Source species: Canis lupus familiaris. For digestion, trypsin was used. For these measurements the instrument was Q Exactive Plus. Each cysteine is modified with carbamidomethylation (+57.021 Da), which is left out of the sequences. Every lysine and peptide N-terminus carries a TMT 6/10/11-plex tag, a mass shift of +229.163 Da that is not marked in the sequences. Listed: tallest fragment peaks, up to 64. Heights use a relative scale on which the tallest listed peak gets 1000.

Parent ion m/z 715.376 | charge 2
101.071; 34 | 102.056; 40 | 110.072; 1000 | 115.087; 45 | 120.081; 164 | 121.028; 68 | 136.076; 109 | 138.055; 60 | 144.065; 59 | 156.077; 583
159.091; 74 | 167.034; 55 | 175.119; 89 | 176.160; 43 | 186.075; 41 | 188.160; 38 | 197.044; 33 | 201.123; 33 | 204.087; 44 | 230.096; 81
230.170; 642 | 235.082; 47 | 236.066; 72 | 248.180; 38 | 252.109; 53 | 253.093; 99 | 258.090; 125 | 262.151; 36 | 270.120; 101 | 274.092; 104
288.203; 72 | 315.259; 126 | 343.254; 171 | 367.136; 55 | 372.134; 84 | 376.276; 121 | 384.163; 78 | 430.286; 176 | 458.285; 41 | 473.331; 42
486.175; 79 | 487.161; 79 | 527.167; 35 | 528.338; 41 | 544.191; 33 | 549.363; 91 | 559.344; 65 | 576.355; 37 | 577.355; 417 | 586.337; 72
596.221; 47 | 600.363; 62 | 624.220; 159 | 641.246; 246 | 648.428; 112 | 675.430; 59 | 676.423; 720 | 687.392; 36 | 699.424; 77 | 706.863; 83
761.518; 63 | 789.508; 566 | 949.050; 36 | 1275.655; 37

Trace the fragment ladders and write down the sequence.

For the precursor at m/z 715.376 in charge state 2+, the neutral mass is 1428.737 Da.

y-ion series, C-terminus onward, starting at 19.018 (water plus a proton):
y1 156.077: +137.059 = H
y2 270.120: +114.043 = N
y3 384.163: +114.043 = N
y4 544.191: +160.028 = C(+57.02)
y5 641.246: +97.055 = P
Interval from the last y ion to the full peptide (MH+): 788.50 = a gap, not read here

b series, N-terminal end first, starting from the mass of a proton (1.007):
b1 343.254: +342.247 = L/I with the terminal +229.16
b2 430.286: +87.032 = S
b3 577.355: +147.069 = F
b4 676.423: +99.068 = V
b5 789.508: +113.085 = L/I

Calculated mass 1428.739 Da; matched peptide ISFVIPCNNH. The masses do not tell L from I, so that choice is not read from the ladders.

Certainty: firm
Matched peaks: 110.07 imm. H, 120.08 imm. F, 156.08 y1, 230.10 internal PC-CO, 230.17 intact tag, 252.11 y2-H2O, 253.09 y2-NH3, 258.09 internal PC, 270.12 y2, 315.26 a1, 343.25 b1, 367.14 y3-NH3, 372.13 internal PCN, 384.16 y3, 430.29 b2, 486.18 internal PCNN, 527.17 y4-NH3, 544.19 y4, 549.36 a3, 559.34 b3-H2O, 577.36 b3, 624.22 y5-NH3, 641.25 y5, 648.43 a4, 676.42 b4, 706.86 p-NH3++, 789.51 b5